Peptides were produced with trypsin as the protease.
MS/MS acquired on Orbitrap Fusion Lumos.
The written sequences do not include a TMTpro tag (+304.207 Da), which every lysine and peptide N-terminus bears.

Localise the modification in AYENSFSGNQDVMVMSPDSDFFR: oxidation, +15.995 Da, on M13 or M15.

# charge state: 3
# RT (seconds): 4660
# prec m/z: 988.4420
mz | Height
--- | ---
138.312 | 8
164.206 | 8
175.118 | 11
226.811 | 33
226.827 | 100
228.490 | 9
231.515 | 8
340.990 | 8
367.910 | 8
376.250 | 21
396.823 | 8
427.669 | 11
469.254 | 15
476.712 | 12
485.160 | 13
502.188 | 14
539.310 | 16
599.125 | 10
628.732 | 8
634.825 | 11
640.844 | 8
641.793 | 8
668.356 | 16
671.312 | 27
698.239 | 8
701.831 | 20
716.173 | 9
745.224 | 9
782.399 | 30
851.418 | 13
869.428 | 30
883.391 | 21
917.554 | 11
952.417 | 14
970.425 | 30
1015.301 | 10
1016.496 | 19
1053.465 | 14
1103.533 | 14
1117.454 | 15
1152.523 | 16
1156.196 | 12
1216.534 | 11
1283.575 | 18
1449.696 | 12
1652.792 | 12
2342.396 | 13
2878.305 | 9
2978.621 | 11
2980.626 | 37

y9 at 1117.454 and y10 at 1216.534 can be matched with the modification on M15, but not with it on M13. AYENSFSGNQDVMVM[+15.9949]SPDSDFFR, with M15 as the site.

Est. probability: 0.99
Labelled peaks: 175.118 (y1); 469.254 (y3); 671.312 (y5); 883.391 (y7); 970.425 (y8); 1117.454 (y9); 1216.534 (y10); 376.250 (b1); 539.310 (b2); 668.356 (b3); 782.399 (b4); 869.428 (b5); 1016.496 (b6); 1103.533 (b7); 952.417 (y8-H2O); 476.712 (y8-H2O(2+)); 1053.465 (y9-CH4SO); 1152.523 (y10-CH4SO); 1283.575 (y11-CH4SO); 851.418 (b5-H2O)